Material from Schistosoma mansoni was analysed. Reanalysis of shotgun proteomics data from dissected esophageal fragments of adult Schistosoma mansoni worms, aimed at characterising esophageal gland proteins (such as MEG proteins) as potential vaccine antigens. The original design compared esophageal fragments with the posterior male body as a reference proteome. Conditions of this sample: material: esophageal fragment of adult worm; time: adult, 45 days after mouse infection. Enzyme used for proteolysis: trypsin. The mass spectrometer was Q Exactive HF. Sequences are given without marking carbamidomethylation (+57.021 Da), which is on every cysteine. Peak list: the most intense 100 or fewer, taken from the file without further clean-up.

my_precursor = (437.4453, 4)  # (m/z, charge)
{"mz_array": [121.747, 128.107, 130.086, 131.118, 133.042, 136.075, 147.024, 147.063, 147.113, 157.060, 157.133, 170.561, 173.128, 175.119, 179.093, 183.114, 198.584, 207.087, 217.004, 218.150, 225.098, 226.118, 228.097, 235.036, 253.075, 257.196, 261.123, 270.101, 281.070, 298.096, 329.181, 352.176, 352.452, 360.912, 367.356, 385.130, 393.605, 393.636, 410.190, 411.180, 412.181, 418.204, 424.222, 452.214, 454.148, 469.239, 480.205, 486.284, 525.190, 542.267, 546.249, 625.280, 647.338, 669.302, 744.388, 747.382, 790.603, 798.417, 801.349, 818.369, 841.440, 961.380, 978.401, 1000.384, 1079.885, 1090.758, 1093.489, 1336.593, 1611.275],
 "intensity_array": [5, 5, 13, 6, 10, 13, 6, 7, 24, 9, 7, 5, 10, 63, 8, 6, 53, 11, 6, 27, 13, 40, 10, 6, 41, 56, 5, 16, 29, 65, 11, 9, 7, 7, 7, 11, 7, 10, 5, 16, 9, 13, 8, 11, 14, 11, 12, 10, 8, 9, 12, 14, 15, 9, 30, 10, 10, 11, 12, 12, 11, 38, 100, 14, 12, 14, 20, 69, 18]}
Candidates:
#1 LCHSSAICDRENER	99%
Modified residues: only the fixed ones
Matched intensity: 33%
Bond coverage: 8 of 13
Observed mass: 1745.752 Da
Peaks accounted for: 133.042 Imm-C(cam) | 175.119 y1 | 352.176 y5(2+) | 385.130 CHS internal | 411.180 b3 | 412.181 b3+i | 418.204 y3 | 480.205 b4-H2O | 546.249 y8(2+) | 625.280 y10(2+) | 801.349 y6-NH3 | 818.369 y6 | 961.380 y7-NH3 | 978.401 y7 | 1336.593 y11
Apparently also in the isolation window: DKPQPPSNVEAK/3 at m/z 437.23, with 147.113 y1 | 218.150 y2 | 469.239 b4 | 647.338 y6 | 744.388 y7 | 841.440 y8